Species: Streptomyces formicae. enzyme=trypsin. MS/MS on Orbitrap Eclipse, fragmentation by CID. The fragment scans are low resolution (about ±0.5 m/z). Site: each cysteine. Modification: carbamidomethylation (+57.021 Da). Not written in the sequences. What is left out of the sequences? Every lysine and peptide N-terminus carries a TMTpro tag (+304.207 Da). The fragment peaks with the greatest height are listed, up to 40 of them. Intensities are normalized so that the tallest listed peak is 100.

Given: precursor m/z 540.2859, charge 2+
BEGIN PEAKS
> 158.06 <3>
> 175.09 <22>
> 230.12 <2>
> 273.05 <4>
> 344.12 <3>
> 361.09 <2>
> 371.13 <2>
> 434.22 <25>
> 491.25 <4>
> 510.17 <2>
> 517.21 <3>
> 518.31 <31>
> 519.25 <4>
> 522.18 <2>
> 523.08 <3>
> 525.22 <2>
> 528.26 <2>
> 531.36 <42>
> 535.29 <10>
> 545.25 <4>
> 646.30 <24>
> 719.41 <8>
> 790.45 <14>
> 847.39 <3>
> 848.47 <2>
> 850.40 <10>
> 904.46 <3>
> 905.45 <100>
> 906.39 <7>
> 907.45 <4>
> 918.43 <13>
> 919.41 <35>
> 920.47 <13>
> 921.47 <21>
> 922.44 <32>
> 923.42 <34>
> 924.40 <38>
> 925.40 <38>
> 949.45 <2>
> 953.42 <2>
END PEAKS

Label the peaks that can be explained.
158.06 is y1-NH3, 175.09 is y1, 344.12 is y3-NH3, 361.09 is y3, 434.22 is b1, 517.21 is b2-H2O, 528.26 is y5-NH3, 531.36 is prec-H2O^2+, 535.29 is b2, 545.25 is y5, 646.30 is y6, 719.41 is b4, 790.45 is b5, 905.45 is b6, 906.39 is b6 isotope

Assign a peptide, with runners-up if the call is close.
* ETPSADR (0.99)

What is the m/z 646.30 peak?
m/z 646.30 = y6; the last 6 residues (TPSADR), charge 1+.

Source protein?
Glutamate-binding protein of ABC transporter system (KY5_5909c, A0A291QHD0), residues 84 to 90.

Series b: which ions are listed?
b1, b2, b4, b5 and b6.